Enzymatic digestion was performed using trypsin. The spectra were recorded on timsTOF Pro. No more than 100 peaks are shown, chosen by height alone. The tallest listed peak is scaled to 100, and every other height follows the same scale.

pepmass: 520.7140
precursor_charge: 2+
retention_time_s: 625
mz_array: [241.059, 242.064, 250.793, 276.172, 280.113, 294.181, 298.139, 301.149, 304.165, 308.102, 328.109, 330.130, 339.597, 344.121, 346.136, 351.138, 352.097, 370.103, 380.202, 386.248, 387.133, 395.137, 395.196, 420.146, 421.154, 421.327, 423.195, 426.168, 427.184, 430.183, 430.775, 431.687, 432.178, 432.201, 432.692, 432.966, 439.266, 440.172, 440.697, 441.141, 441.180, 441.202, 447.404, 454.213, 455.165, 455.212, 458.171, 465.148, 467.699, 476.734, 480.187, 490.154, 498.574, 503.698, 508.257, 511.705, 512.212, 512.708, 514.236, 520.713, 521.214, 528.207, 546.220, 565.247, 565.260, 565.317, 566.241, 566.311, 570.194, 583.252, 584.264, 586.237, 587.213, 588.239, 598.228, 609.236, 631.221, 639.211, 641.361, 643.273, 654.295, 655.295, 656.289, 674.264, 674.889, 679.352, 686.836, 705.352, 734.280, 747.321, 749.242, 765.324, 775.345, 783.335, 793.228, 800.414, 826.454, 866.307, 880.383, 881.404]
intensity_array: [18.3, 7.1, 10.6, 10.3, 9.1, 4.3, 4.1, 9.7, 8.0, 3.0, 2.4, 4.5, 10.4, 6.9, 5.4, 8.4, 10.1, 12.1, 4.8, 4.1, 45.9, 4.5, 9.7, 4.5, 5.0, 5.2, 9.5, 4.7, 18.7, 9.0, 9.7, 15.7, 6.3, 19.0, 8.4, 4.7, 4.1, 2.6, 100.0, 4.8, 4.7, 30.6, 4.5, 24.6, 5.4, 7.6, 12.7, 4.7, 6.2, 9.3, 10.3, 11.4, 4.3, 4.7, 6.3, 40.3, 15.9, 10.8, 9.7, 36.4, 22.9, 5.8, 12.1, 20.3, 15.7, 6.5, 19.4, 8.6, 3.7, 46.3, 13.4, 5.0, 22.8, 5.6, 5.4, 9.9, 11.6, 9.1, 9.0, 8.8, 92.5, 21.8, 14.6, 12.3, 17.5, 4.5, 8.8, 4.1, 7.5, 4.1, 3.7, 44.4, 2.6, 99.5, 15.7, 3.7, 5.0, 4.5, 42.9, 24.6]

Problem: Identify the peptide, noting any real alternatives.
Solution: C(+57.02)PEAEC(+57.02)FK - near certain, 99%

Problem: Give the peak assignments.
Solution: y2-H2O = 276.172, y2 = 294.181, internal-PEA = 298.139, internal-EAE = 330.130, b3 = 387.133, internal-PEAE = 427.184, y7-H2O²⁺ = 431.687, y7²⁺ = 440.697, y7²⁺+i = 441.202, y3 = 454.213, y3+i = 455.212, b4 = 458.171, parent-H2O²⁺ = 511.705, parent-H2O²⁺+i = 512.212, parent²⁺ = 520.713, parent²⁺+i = 521.214, y4-H2O = 565.247, y4 = 583.252, b5 = 587.213, y5 = 654.295, y5+i = 655.295, internal-PEAEC(+57.02)F = 734.280, y6-H2O = 765.324, y6 = 783.335, y7 = 880.383

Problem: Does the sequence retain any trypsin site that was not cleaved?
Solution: It has none.

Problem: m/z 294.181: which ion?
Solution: mz=294.181; ion=y2; description=the last 2 residues (FK), charge 1+

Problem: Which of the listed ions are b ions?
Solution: b3, b4 and b5.

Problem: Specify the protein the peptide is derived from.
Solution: Integrin subunit alpha 5 (ITGA5, A0AC11BZJ9), residues 962 to 969 (shared; other genes: 1).